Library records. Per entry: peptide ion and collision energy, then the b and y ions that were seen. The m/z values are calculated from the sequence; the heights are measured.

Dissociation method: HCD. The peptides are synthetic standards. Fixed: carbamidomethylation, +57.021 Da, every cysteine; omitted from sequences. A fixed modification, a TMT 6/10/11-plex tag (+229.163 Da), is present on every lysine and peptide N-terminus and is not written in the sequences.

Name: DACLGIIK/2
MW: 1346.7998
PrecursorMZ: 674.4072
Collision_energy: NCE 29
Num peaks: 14
345.20 49 b_1+
376.28 100 y_1+
416.23 31 b_2+
489.36 52 y_2+
576.26 30 b_3+
602.44 12 y_3+
659.47 70 y_4+
689.35 55 b_4+
746.37 21 b_5+
772.55 30 y_5+
859.45 71 b_6+
932.58 30 y_6+
972.54 55 b_7+
1003.62 52 y_7+

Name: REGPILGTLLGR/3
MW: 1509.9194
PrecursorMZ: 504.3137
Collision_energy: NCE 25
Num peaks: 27
175.12 36 y_1+
193.64 5 b_1++
229.66 2 y_4++
232.14 9 y_2+
258.16 24 b_2++
280.18 3 y_5++
286.67 23 b_3++
335.20 10 b_4++
345.22 19 y_3+
365.23 7 y_7++
391.74 38 b_5++
448.28 61 b_6++
458.31 17 y_4+
476.79 18 b_7++
527.32 36 b_8++
559.36 17 y_5+
583.86 64 b_9++
616.38 100 y_6+
640.40 54 b_10++
668.91 60 b_11++
729.46 42 y_7+
782.47 10 b_5+
842.55 3 y_8+
895.56 3 b_6+
939.60 9 y_9+
1053.63 2 b_8+
1125.66 2 y_11+

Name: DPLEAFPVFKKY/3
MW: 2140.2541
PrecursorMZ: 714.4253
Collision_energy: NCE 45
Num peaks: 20
345.20 100 b_1+
442.25 13 b_2+
448.80 1 y_3++
522.34 4 y_4++
539.34 14 y_2+
555.33 16 b_3+
571.87 1 y_5++
620.40 15 y_6++
684.38 39 b_4+
693.93 3 y_7++
729.45 2 y_8++
755.41 27 b_5+
896.60 4 y_3+
902.48 10 b_6+
999.53 2 b_7+
1043.67 6 y_4+
1098.60 2 b_8+
1142.73 3 y_5+
1239.79 8 y_6+
1386.85 1 y_7+

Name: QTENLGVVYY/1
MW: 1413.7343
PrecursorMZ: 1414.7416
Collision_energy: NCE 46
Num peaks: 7
345.14 3 y_2+
358.23 100 b_1+
459.28 39 b_2+
588.32 52 b_3+
702.36 60 b_4+
815.45 9 b_5+
872.47 9 b_6+

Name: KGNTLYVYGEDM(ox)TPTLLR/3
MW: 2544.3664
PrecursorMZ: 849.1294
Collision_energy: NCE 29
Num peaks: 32
175.12 10 y_1+
288.20 2 y_2+
294.22 1 b_1++
379.75 3 b_3++
401.29 3 y_3+
430.27 23 b_4++
486.82 60 b_5++
568.35 100 b_6++
587.43 3 b_1+
599.39 23 y_5+
617.88 76 b_7++
656.32 3 y_11++
699.41 27 b_8++
700.44 11 y_6+
727.92 11 b_9++
758.49 3 b_3+
792.45 11 b_10++
847.47 10 y_7+
849.96 21 b_11++
859.54 4 b_4+
923.48 4 b_12++
962.50 6 y_8+
972.62 8 b_5+
974.00 6 b_13++
1091.54 4 y_9+
1135.69 14 b_6+
1148.56 23 y_10+
1234.76 11 b_7+
1311.62 22 y_11+
1397.82 2 b_8+
1410.69 8 y_12+
1573.76 6 y_13+

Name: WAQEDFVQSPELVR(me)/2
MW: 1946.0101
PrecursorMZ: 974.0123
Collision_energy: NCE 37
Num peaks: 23
189.13 100 y_1+
288.20 5 y_2+
401.29 26 y_3+
416.25 86 b_1+
487.29 49 b_2+
615.35 33 b_3+
627.38 25 y_5+
714.41 22 y_6+
744.39 21 b_4+
842.47 13 y_7+
859.41 81 b_5+
941.54 12 y_8+
1006.48 43 b_6+
1088.61 49 y_9+
1105.55 30 b_7+
1203.64 16 y_10+
1233.61 20 b_8+
1320.64 11 b_9+
1332.68 8 y_11+
1460.74 10 y_12+
1531.78 24 y_13+
1546.74 3 b_11+
1659.82 2 b_12+

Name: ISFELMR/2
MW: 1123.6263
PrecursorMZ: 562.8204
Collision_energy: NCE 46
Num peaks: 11
175.12 100 y_1+
306.16 13 y_2+
343.25 37 b_1+
419.24 27 y_3+
430.29 47 b_2+
548.29 4 y_4+
577.35 48 b_3+
695.35 4 y_5+
706.40 74 b_4+
782.39 17 y_6+
819.48 8 b_5+

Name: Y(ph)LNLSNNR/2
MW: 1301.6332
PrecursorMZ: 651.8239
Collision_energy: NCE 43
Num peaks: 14
175.12 100 y_1+
289.16 11 y_2+
403.20 7 y_3+
473.20 40 b_1+
490.24 19 y_4+
586.28 15 b_2+
603.32 33 y_5+
700.33 70 b_3+
717.36 15 y_6+
813.41 16 b_4+
830.45 11 y_7+
900.44 7 b_5+
1014.49 10 b_6+
1128.53 14 b_7+